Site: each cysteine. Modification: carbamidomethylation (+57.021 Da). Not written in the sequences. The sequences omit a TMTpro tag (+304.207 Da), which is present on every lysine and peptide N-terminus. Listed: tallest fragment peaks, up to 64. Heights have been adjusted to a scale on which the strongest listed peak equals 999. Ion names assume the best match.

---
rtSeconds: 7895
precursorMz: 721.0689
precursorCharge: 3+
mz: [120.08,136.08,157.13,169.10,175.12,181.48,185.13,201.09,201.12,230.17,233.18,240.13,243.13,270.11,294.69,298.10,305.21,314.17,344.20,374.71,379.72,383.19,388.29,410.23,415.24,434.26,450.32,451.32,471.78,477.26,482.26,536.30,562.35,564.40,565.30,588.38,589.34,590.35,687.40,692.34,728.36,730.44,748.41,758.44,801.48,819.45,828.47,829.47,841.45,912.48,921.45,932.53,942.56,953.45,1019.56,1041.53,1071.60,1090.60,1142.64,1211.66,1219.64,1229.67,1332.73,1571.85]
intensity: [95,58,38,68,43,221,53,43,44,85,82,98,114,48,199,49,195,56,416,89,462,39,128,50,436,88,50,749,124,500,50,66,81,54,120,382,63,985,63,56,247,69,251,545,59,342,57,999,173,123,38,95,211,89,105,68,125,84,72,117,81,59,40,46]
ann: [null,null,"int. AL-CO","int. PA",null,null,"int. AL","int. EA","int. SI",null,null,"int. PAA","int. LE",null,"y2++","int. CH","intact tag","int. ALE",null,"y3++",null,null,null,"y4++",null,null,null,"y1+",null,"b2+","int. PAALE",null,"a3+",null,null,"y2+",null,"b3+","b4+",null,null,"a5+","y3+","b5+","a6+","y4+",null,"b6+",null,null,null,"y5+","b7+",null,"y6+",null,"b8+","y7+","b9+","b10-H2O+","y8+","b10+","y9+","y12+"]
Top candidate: GDLPAALEASIACHK (prob. 0.99)
Formula: C82[13C]14H159N21[15N]4O28S; Calculated monoisotopic mass: 2160.1858 Da; Error: -0.4 ppm; Matched intensity: 67%; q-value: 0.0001; Protein: Leucine-rich PPR motif-containing protein, mitochondrial (Lrpprc, Q6PB66); Protein's organism: Mus musculus; Observed mass: 2160.185 Da; Order not shown by the fragments: G1-D2

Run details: The study covers Homo sapiens and Mus musculus. The sample: run type: fraction series; material: hippocampus; tmt channels: wild type and Crbn knockout mice (4 each); fraction: 14. The digesting enzyme was trypsin. Tandem mass spectra were obtained on Orbitrap Eclipse by means of HCD fragmentation.